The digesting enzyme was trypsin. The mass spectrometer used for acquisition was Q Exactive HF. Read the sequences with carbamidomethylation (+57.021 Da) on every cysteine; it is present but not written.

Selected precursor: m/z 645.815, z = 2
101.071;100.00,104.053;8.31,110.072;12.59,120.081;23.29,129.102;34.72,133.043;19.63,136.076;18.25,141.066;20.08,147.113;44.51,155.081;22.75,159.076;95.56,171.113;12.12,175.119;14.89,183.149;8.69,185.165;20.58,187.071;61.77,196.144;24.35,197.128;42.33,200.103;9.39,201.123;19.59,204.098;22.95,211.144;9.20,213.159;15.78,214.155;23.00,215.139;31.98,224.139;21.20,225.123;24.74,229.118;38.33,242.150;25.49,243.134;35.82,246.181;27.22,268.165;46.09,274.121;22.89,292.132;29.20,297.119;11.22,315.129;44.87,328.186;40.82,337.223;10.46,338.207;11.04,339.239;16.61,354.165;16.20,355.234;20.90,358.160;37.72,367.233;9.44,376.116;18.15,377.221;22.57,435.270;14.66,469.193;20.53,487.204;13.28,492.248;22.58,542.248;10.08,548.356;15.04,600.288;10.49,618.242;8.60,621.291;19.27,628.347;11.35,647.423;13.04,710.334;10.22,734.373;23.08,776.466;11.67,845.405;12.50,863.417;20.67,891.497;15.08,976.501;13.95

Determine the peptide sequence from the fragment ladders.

The precursor appears at m/z 645.815 with charge 2+; its neutral mass is 1289.615 Da.

The y series goes from the C-terminus, and its starting value is water plus a proton (19.018):
y1 147.113: +128.095 = K
y2 246.181: +99.068 = V
y3 377.221: +131.040 = M
y4 492.248: +115.027 = D
y5 621.291: +129.043 = E
y6 734.373: +113.082 = L/I
y7 863.417: +129.044 = E
y8 976.501: +113.084 = L/I
Beyond the last y ion, up to the whole peptide (MH+): 314.12 = perhaps Q + W (order unknown)

b ladder, starting at 1.007 for a proton, read from the N-terminus:
b? 187.071: +186.064 = perhaps W, or A + D, or E + G (order unknown)
b? 315.129: +128.058 = Q

So far the sequence reads {186.064}QLELEDMVK, with masses in place of the unread parts. Any L could be I.

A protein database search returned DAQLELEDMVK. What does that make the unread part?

Gap 186.064 -> DA (186.064)
Whole peptide: calculated 1289.617 Da, measured 1289.615.

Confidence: 99%
Assigned peaks: y1 (147.113), y2 (246.181), y3 (377.221), y4 (492.248), y5 (621.291), y6 (734.373), y7 (863.417), y8 (976.501), b2 (187.071), b3 (315.129), y1-H2O (129.102), y7-H2O (845.405), b3-H2O (297.119), a2 (159.076), LED internal (358.160), EDM internal (376.116), ELED internal (487.204), immonium Q (101.071), immonium M (104.053)